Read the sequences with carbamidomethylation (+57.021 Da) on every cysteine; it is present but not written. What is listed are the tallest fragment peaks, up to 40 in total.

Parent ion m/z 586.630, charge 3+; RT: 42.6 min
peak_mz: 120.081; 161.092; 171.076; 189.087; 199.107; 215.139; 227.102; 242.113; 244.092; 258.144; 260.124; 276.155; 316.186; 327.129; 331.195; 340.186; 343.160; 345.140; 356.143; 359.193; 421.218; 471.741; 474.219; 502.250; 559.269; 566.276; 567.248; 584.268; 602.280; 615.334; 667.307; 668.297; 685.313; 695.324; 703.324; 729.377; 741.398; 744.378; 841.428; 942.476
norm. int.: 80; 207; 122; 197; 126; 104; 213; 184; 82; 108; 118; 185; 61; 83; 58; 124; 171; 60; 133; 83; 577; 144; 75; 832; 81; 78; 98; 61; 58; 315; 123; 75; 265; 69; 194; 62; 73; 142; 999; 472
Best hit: TSAVDQTITPELPEEK
Probability correct: 99%
Monoisotopic mass: 1756.8731 Da
Matched intensity: 91%
Source protein: Odontogenic ameloblast-associated protein (ODAM, A1E959)
Position in protein: 255-270
Neutral mass: 1756.868 Da
Annotated peaks:
a2 161.092
b2-H2O 171.076
b2 189.087
int TP 199.107
int TI 215.139
int PE 227.102
b3-H2O 242.113
int DQ 244.092
y2-H2O 258.144
b3 260.124
y2 276.155
int TIT 316.186
int DQT-H2O 327.129
a4 331.195
int PEL 340.186
int VDQ 343.160
int DQT 345.140
int PEE 356.143
b4 359.193
y7^2+ 421.218
y8^2+ 471.741
b5 474.219
y4 502.250
b6-H2O 584.268
b6 602.280
y5 615.334
b7-H2O 685.313
int PELPEE 695.324
b7 703.324
y6 744.378
y7 841.428
y8 942.476

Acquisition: Organism(s): Homo sapiens. Note that fragmentation was by HCD.